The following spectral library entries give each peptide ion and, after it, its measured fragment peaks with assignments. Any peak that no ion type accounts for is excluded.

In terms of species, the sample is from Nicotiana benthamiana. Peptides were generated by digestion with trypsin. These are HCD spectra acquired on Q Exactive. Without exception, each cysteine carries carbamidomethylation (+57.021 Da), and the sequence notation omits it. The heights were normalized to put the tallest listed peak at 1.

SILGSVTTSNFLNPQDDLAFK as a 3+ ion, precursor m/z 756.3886
171.11 0.087 "int LG"
173.13 0.628 "a2"
183.11 0.087 "y3 2+"
201.12 0.404 "b2"
228.13 0.094 "int LN"
294.18 0.139 "y2"
314.21 0.090 "b3"
353.22 0.088 "b4-H2O"
467.24 0.366 "y8 2+"
478.31 0.087 "y4"
708.36 0.175 "y6"
750.71 0.091 "prec-NH3 3+"
836.41 0.089 "y7"
847.41 0.086 "y15-NH3 2+"
933.47 1.000 "y8"
942.49 0.118 "b10-H2O"
1047.51 0.395 "y9"
1089.56 0.093 "b11-H2O"
1107.57 0.156 "b11"
1160.59 0.133 "y10"
1307.68 0.084 "y11"
Confidence in the match: 0.99

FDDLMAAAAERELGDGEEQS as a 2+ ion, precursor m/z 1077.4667
187.07 0.127 "int GE"
216.10 0.348 "y2-H2O"
217.08 0.282 "y2-NH3"
234.11 0.368 "y2"
263.10 0.126 "b2"
344.14 0.191 "int DDL"
378.13 1.000 "b3"
463.22 0.253 "a4"
491.21 0.388 "b4"
693.29 0.159 "b6"
721.26 0.247 "y7"
764.32 0.167 "b7"
1119.49 0.275 "y10"
1191.55 0.168 "b11"
1248.53 0.397 "y11"
1319.56 0.677 "y12"
1320.57 0.747 "b12"
1390.60 0.812 "y13"
1433.67 0.876 "b13"
1461.64 0.809 "y14"
1490.69 0.331 "b14"
1515.67 0.133 "y15-NH3"
1532.67 0.797 "y15"
1605.73 0.429 "b15"
1662.74 0.148 "b16"
1663.73 0.492 "y16"
1791.77 0.428 "b17"
1920.85 0.357 "b18"
Confidence in the match: 0.99

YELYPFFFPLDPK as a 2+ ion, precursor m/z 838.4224
183.15 0.043 "int PL-CO"
211.14 0.032 "int PL"
217.13 0.060 "int PF-CO"
226.15 0.032 "y2-H2O"
244.17 0.284 "y2"
245.13 0.090 "int PF"
265.12 0.260 "a2"
293.11 1.000 "b2"
326.17 0.155 "int PLD"
392.20 0.161 "int PFF"
406.20 0.351 "b3"
473.24 0.051 "int FPLD"
539.27 0.150 "int PFFF"
551.32 0.040 "y5-H2O"
554.30 0.032 "y9 2+"
569.33 0.255 "y5"
716.40 0.097 "y6"
863.47 0.084 "y7"
1010.55 0.090 "y8"
1107.59 0.461 "y9"
1270.65 0.068 "y10"
1383.73 0.052 "y11"
Confidence in the match: 0.99

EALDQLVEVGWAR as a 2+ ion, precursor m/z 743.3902
159.09 1.000 "imm(W)"
175.12 0.222 "y1"
314.17 0.320 "b3"
489.26 0.165 "y4"
588.33 0.135 "y5"
717.37 0.268 "y6"
816.44 0.364 "y7"
929.53 0.175 "y8"
1172.60 0.181 "y10"
1173.61 0.209 "y10 iso1"
Confidence in the match: 0.99

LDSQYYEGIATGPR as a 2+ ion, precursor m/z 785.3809
175.12 0.080 "y1"
201.12 0.162 "a2"
216.10 0.261 "int SQ"
229.12 0.265 "b2"
313.12 0.064 "int DSQ-H2O"
316.15 0.059 "b3"
329.19 0.101 "y3"
331.12 0.105 "int DSQ"
379.16 0.083 "int SQY"
426.20 0.093 "b4-H2O"
430.24 0.142 "y4"
444.21 0.092 "b4"
494.19 0.068 "int DSQY"
501.28 0.312 "y5"
607.27 0.086 "b5"
614.36 0.088 "y6"
662.32 0.058 "y12-H2O 2+"
671.38 0.512 "y7"
800.42 0.596 "y8"
963.49 1.000 "y9"
1126.55 0.793 "y10"
1254.61 0.072 "y11"
1341.64 0.109 "y12"
Confidence in the match: 0.99